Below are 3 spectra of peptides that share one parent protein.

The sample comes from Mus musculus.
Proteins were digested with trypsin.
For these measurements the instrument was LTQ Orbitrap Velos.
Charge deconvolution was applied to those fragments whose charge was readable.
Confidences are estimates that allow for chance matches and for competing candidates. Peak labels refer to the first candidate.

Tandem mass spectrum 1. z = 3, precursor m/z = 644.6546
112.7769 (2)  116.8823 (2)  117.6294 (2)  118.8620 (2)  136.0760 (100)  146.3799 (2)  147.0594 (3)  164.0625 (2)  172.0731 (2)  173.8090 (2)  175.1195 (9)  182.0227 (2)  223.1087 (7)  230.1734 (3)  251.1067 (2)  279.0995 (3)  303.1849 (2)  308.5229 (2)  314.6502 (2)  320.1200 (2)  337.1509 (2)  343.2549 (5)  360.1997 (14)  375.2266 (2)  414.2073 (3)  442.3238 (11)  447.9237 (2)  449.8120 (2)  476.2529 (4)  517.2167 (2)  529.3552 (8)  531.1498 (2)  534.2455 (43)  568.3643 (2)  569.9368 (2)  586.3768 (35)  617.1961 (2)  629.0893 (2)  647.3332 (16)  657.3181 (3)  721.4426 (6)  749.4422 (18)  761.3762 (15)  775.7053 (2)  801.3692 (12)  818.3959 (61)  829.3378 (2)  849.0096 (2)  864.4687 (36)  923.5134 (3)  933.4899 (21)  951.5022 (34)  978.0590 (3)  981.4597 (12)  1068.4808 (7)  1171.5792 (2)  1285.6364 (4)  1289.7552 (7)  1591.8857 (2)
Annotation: 175.1195 y1, 360.1997 y3, 534.2455 y4, 647.3332 y5, 761.3762 y6, 818.3959 y7, 981.4597 y8, 343.2549 b1, 442.3238 b2, 529.3552 b3, 586.3768 b4, 749.4422 b5, 864.4687 b6, 951.5022 b7, 1171.5792 b9, 1285.6364 b10, 517.2167 y4-NH3, 801.3692 y7-NH3, 568.3643 b4-H2O, 933.4899 b7-H2O, 721.4426 a5, 172.0731 GN internal, 279.0995 YD internal, 136.0760 Y immonium
Possible identities:
1. [TMT6plex]-LVSGYDSYGNIC[Propionamide]GQR (secure, 99%)

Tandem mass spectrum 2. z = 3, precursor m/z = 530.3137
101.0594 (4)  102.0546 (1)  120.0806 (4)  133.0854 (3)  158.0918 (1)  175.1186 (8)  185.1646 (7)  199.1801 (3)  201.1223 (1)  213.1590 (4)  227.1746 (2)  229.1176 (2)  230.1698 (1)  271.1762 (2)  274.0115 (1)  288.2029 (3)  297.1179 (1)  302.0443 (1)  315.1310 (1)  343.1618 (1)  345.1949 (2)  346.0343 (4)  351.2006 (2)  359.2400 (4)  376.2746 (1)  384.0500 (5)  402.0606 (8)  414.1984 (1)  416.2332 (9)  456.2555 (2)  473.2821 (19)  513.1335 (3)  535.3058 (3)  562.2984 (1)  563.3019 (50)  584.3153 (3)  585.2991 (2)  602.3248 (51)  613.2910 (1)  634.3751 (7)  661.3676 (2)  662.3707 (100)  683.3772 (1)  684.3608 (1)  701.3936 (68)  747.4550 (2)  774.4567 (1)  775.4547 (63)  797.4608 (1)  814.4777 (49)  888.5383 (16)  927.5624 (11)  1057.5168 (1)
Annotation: 175.1186 y1, 288.2029 y2, 359.2400 y3, 473.2821 y4, 602.3248 y5, 701.3936 y6, 351.2006 y6 2+, 814.4777 y7, 927.5624 y8, 345.1949 b1, 416.2332 b2, 563.3019 b3, 662.3707 b4, 775.4547 b5, 888.5383 b6, 158.0918 y1-NH3, 271.1762 y2-NH3, 456.2555 y4-NH3, 584.3153 y5-H2O, 585.2991 y5-NH3, 683.3772 y6-H2O, 684.3608 y6-NH3, 535.3058 a3, 634.3751 a4, 747.4550 a5, 185.1646 VI-CO internal, 199.1801 IL-CO internal, 201.1223 VE-CO internal, 213.1590 VI internal, 227.1746 IL internal, 229.1176 VE internal, 297.1179 ENA-H2O internal, 315.1310 ENA internal, 343.1618 VEN internal, 414.1984 VENA internal, 102.0546 E immonium, 120.0806 F immonium, 230.1698 intact tag
Possible identities:
1. [TMT6plex]-DAFVILVENALR (secure, 99%)

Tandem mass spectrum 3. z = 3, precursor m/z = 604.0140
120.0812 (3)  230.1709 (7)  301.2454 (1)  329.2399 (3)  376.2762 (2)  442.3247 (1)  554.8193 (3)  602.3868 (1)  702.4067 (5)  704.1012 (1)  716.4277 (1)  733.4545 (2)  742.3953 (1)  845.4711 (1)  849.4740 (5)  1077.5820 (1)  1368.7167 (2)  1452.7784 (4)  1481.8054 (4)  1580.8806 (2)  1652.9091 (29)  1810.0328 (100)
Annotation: 376.2762 y1, 733.4545 y4, 554.8193 y7 2+, 1368.7167 y9, 1481.8054 y10, 329.2399 b1, 442.3247 b2, 702.4067 b4, 849.4740 b5, 1077.5820 b7, 602.3868 y3-NH3, 716.4277 y4-NH3, 845.4711 y5-NH3, 301.2454 a1, 1810.0328 parent, 120.0812 F immonium, 230.1709 intact tag
Possible identities:
1. [TMT6plex]-VLMEFVENSRK[TMT6plex] (secure, 99%)

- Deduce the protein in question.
  Choline transporter-like protein 1 (Slc44a1, Q6X893).

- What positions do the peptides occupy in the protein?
  LVSGYDSYGNICGQR (57-71), DAFVILVENALR (516-527), VLMEFVENSRK (620-630).

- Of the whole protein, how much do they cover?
  Of 653 residues, they cover 38 (6%).